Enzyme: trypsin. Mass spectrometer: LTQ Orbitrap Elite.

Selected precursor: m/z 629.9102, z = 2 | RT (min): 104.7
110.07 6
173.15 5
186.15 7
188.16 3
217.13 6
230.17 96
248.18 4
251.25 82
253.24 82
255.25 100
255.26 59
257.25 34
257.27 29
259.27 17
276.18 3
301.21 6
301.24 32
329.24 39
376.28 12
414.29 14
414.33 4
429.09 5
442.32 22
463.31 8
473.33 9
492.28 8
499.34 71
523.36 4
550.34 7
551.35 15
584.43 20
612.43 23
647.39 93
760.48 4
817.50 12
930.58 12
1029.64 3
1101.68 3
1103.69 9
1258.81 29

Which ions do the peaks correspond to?
376.28 y(1) +K[+229.1629], 463.31 y(2) +S, 550.34 y(3) +S, 647.39 y(4) +P, 760.48 y(5) +I, 817.50 y(6) +G, 930.58 y(7) +L, 329.24 b(1) +[+229.1629]-V, 442.32 b(2) +L, 499.34 b(3) +G, 612.43 b(4) +I, 301.24 a(1), 414.33 a(2), 584.43 a(4), 1258.81 precursor, 230.17 tag ion

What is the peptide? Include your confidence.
{"[+229.1629]-VLGIPSSK[+229.1629]": 0.99}

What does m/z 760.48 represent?
The signal at m/z 760.48 corresponds to y(5), namely the last 5 residues (IPSSK), charge 1+.

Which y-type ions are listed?
y1, y2, y3, y4, y5, y6 and y7.